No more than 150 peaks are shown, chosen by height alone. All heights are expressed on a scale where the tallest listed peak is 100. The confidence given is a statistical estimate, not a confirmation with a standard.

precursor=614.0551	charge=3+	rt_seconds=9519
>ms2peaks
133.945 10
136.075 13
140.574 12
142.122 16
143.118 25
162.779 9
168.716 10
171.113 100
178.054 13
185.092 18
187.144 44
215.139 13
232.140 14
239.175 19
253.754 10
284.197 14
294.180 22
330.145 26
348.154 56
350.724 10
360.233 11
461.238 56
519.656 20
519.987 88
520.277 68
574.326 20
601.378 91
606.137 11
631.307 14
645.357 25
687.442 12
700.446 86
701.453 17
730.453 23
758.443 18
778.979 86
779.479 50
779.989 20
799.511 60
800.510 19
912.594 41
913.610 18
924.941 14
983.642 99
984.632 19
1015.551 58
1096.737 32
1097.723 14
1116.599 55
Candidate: VAIPSYLIALVVGALKGR (prob. 0.99)
Elemental formula: C87H150N22O21
Error: +4.8 ppm
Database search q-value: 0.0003
Protein match: Leukotriene A(4) hydrolase (NEMVEDRAFT_v1g247046, A7SS27)
Residues: 194-211
Observed mass: 1839.143 Da
Fragment annotation: y2 (232.140) | y3 (360.233) | y6 (601.378) | y7 (700.446) | y7++ (350.724) | y8 (799.511) | y9 (912.594) | y10 (983.642) | y11 (1096.737) | y14++ (730.453) | y15++ (778.979) | y15+++ (519.656) | b2 (171.113) | b3 (284.197) | a2 (143.118) | int PS (185.092) | int PSY-H2O (330.145) | int PSY (348.154) | int IPSY (461.238) | int PSYLI (574.326) | int PSYLIA (645.357) | imm. Y (136.075) | y7 M+1 (701.453) | y15++ M+1 (779.479) | y8 M+1 (800.510)

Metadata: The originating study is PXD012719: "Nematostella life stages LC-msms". Material from Nematostella vectensis was analysed. The proteins were cleaved with trypsin. Setup: Q Exactive, HCD.